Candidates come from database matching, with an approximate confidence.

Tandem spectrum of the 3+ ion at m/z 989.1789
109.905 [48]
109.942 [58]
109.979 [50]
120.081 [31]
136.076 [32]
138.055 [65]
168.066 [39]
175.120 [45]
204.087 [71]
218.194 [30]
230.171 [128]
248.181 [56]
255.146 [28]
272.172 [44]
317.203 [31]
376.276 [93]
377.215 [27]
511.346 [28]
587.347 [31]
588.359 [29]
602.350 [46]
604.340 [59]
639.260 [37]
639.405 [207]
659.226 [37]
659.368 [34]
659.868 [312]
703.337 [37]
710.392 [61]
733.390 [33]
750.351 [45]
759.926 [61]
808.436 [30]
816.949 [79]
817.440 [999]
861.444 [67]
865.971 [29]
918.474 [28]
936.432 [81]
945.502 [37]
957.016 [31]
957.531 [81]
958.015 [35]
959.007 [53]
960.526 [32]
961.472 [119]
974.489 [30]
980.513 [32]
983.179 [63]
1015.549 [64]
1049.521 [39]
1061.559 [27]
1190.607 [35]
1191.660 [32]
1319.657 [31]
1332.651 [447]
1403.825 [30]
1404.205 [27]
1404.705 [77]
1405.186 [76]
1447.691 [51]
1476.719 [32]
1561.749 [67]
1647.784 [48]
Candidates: {"(tmt)-STLGEK(tmt)EDTVDPWLWSNNYPR": 0.99}
Mods: a TMT 6/10/11-plex tag on the N-terminus and a TMT 6/10/11-plex tag on K6
Matched intensity: 57%
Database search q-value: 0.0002
Precursor neutral mass: 2964.515 Da
Interpreted peaks: 817.440 [b11(2+)], 1332.651 [y10], 659.868 [b8(2+)], 230.171 [cleaved tag], 936.432 [y7], 1015.549 [b14(2+)], 983.179 [prec-H2O(3+)], 710.392 [b9(2+)], 759.926 [b10(2+)], 959.007 [b13(2+)], 1447.691 [y11], 1647.784 [y13], 602.350 [b7(2+)], 175.120 [y1], 750.351 [y6], 272.172 [y2], 1049.521 [y8], 136.076 [immonium Y], 317.203 [b1], 808.436 [b11-H2O(2+)], 865.971 [b12(2+)], 588.359 [b4], 255.146 [y2-NH3]

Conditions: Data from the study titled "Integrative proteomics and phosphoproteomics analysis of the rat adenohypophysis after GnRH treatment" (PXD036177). organism=Rattus norvegicus. The sample: material: adenohypophysis; multiplexed conditions: negative control and GnRH (gonadorelin) treated. Digestion enzyme: trypsin. Measured on Q Exactive HF (HCD).